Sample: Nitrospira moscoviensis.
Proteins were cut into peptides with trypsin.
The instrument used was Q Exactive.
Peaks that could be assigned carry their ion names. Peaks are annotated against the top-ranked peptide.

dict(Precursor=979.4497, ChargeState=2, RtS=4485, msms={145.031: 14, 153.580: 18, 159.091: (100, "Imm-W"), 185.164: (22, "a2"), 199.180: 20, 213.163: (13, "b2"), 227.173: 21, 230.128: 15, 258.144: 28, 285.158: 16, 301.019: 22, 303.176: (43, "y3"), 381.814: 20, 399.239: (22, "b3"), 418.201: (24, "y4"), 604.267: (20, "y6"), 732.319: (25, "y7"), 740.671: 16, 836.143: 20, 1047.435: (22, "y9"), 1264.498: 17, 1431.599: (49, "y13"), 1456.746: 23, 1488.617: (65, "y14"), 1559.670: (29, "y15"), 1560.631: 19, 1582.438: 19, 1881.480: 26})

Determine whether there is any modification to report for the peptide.
No, none to report.

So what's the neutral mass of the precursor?
1956.885 Da, which is the difference m/z − 1.00728 multiplied by 2.

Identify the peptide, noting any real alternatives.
{"VLWAGPSAEWEQGEDAGR": "99%"}